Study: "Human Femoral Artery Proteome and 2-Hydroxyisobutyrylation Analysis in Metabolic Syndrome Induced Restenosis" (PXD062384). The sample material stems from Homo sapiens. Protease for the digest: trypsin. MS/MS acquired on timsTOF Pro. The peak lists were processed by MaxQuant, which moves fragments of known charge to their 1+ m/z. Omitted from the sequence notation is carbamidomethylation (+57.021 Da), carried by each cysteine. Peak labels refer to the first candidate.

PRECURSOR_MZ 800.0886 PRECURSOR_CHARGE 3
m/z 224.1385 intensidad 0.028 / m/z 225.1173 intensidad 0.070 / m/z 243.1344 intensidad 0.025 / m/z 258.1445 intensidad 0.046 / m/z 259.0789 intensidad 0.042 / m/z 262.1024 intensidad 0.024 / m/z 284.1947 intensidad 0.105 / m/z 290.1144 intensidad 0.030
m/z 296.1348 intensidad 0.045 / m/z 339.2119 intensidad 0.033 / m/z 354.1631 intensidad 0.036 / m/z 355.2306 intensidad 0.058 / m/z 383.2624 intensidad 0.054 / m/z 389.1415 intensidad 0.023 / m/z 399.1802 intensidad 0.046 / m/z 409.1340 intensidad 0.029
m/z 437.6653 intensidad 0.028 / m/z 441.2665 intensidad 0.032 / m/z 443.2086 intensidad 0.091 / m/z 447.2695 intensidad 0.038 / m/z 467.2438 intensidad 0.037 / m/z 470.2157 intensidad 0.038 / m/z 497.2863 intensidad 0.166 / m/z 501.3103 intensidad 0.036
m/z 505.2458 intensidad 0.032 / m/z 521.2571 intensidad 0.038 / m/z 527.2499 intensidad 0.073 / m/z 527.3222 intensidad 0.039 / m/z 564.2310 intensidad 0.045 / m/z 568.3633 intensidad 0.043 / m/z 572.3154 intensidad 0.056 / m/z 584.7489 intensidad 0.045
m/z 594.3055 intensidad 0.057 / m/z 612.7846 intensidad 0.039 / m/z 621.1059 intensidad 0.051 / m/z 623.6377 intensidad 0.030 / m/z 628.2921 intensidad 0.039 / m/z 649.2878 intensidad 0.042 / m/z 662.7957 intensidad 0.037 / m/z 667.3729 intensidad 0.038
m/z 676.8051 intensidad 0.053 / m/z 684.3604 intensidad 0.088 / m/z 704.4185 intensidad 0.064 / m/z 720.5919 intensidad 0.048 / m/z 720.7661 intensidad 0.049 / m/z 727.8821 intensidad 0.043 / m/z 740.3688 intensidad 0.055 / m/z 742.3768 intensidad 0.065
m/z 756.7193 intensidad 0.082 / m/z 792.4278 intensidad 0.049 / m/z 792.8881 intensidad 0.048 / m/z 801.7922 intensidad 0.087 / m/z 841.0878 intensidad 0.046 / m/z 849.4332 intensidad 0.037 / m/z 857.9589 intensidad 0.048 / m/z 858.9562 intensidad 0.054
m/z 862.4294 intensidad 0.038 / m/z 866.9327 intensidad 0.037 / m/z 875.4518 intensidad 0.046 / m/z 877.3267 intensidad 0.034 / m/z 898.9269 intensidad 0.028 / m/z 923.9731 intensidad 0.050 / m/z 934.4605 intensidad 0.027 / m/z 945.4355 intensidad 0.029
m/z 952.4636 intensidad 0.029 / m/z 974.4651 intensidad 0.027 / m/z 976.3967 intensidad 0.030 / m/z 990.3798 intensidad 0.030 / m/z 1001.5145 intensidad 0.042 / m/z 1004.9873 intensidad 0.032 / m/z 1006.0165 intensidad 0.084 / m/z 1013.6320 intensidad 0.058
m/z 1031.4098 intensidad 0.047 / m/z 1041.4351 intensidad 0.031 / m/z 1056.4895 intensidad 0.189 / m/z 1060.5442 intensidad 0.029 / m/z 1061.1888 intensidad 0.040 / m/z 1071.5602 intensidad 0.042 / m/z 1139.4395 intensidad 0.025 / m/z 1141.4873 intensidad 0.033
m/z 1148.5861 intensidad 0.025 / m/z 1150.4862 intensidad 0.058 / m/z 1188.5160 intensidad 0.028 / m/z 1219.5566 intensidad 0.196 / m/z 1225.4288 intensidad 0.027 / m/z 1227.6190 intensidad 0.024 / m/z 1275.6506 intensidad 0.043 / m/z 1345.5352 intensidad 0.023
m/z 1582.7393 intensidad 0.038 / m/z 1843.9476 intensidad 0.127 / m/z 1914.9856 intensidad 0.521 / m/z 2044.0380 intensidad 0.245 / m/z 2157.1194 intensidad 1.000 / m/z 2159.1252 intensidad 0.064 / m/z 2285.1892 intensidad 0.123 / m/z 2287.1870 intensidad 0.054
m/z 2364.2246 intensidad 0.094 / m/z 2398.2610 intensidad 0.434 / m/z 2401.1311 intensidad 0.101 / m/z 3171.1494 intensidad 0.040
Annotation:
- y19, 2157.1194
- y17, 1914.9856
- p, 2398.2610
- y18, 2044.0380
- y16, 1843.9476
- y20, 2285.1892
- b6, 684.3604
- b3, 355.2306
- y9, 1013.6320
- y14-NH3 2+, 792.4278
- y15 2+, 857.9589
- int GHT, 296.1348
- b18 2+, 1001.5145
- y15-NH3 2+, 849.4332
- b15 2+, 866.9327
- b4-NH3, 467.2438
- b2-H2O, 224.1385
Best candidate: LQLEAENYEGHTPLHVAVIHK
Est. probability: 0.90
Modifications: none; Molecular formula: C108H168N30O32; Calculated monoisotopic mass: 2397.2441 Da; Precursor error: -0.1 ppm; Explained intensity: 42%; Protein: NF-kappa-B inhibitor beta (NFKBIB, Q15653); Location: 198-218; Neutral mass: 2397.244 Da